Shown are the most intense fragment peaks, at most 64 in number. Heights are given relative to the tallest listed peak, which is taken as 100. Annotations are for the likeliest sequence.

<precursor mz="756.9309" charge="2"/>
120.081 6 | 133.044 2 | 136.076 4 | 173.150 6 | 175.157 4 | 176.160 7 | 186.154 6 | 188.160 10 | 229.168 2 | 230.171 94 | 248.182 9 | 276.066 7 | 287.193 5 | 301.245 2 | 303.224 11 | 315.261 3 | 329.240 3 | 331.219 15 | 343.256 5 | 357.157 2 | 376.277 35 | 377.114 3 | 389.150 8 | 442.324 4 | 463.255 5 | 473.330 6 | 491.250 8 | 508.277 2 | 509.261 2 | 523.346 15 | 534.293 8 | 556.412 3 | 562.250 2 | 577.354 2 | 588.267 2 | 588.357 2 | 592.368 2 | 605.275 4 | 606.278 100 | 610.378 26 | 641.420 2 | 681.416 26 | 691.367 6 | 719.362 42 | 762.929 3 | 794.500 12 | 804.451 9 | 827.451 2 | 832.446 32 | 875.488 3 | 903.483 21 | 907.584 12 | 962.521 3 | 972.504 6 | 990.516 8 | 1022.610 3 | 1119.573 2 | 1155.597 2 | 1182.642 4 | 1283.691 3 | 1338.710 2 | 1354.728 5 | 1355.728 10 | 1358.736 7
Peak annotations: imm F (120.081) | imm C(cam) (133.044) | tag ion (230.171) | internal C[Carbamidomethyl]D (276.066) | a1 (303.224) | b1 (331.219) | y1 (376.277) | internal C[Carbamidomethyl]DL (389.150) | a2 (463.255) | b2 (491.250) | y2 (523.346) | b3-18 (588.267) | y3-18 (592.368) | b3 (606.278) | y3 (610.378) | y4 (681.416) | a4 (691.367) | b4 (719.362) | y5 (794.500) | a5 (804.451) | b5 (832.446) | a6 (875.488) | b6 (903.483) | y6 (907.584) | a7 (962.521) | b7-18 (972.504) | b7 (990.516) | y7 (1022.610) | b8-18 (1119.573) | y8 (1182.642)
Ranking:
- [TMT6plex]-TC[Carbamidomethyl]DLLASFK[TMT6plex], probability 99%
Elemental formula: C62[13C]8H115N13[15N]2O19S; Precursor error: +3.2 ppm; Share of listed intensity explained: 79%; Cleavages seen: 8 of 8; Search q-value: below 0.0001

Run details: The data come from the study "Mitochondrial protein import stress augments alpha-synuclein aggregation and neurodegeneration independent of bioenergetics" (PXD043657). Species of origin: Mus musculus. Experimental condition: material: spinal cord, Triton X-100 insoluble fraction; extract: 0.5% Triton X-100 insoluble fraction. Digestion enzyme: trypsin. The data come from Orbitrap Fusion Lumos.